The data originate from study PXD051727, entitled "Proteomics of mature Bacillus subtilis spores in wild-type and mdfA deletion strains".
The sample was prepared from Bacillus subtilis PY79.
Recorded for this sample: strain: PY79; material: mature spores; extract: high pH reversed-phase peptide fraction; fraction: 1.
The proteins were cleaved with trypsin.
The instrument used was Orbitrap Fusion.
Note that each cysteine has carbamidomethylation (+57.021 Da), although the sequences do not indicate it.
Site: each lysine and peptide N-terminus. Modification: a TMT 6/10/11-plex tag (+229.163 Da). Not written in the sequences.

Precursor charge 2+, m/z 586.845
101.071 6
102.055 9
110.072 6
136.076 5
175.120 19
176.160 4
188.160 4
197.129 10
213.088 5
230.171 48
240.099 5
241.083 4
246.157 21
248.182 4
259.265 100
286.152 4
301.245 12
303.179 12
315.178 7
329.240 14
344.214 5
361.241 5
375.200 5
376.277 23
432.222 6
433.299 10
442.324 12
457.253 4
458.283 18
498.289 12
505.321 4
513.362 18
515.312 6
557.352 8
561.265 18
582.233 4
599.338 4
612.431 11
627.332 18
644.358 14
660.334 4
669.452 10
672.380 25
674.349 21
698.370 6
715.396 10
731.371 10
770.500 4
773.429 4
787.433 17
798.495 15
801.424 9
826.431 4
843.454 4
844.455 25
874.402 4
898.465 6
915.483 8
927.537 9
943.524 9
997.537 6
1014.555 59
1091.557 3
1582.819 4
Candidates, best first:
#1 VLAVGEEAR, probability 0.99
Share of listed intensity explained: 34%
Bonds covered: 8 of 8
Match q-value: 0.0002
Source protein: Cell shape-determining protein Mbl (mbl, P39751)
Organism: Bacillus subtilis
Precursor neutral mass: 1171.675 Da
Order taken from the database: none
Ion assignments: y1 = 175.120 | y2 = 246.157 | y3 = 375.200 | y5 = 561.265 | y6 = 660.334 | y7 = 731.371 | y8 = 844.455 | b1 = 329.240 | b2 = 442.324 | b3 = 513.362 | b4 = 612.431 | b5 = 669.452 | b6 = 798.495 | b7 = 927.537 | a1 = 301.245 | a6 = 770.500 | imm E = 102.055 | tag ion = 230.171